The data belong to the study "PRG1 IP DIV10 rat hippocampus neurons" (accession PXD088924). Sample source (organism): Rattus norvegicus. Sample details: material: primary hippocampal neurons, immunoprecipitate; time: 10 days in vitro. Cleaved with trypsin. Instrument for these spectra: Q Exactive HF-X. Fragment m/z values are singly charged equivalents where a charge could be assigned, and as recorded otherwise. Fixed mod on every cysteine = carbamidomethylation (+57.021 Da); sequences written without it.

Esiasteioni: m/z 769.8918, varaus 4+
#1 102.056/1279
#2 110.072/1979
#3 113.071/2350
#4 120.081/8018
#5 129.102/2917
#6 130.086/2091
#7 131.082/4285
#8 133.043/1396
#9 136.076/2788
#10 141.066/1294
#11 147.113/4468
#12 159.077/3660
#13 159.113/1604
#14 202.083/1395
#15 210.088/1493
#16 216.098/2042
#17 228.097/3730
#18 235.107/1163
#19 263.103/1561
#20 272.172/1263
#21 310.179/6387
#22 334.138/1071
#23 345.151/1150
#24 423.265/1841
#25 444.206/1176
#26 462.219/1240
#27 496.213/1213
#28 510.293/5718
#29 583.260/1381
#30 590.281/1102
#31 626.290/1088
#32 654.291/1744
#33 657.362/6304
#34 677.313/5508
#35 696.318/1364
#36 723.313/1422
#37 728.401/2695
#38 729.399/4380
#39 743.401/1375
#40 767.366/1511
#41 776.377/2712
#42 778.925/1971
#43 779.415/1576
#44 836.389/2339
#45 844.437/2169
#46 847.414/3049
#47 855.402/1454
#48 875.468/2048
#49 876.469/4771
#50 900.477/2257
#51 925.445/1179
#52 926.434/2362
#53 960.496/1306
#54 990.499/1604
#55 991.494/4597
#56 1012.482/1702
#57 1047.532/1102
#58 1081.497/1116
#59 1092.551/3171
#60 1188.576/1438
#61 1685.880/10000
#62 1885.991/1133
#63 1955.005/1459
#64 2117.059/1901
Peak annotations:
1685.880,b16
677.313,y6
147.113,y1
847.414,y8
129.102,y1-H2O
136.076,Imm-Y
776.377,y7
130.086,y1-NH3
778.925,b15++
2117.059,b20
133.043,Imm-C(cam)
743.401,b14++
960.496,y9
102.056,Imm-E
462.219,y4
444.206,y4-H2O
1885.991,b18
590.281,y5
Sequence: NLIRDNRVVYGGGAAEISCALAVSQEADK - 0.90
Modifications: only the fixed ones; Calculated mass: 3075.5407 Da; Cleavages seen: 11 of 28; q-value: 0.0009; Protein match: T-complex protein 1 subunit epsilon (Cct5, Q68FQ0); Location: 411-439; Observed mass: 3075.538 Da; Order not shown by the fragments: N1-A14, I17-S18, C19-A20, E26-D28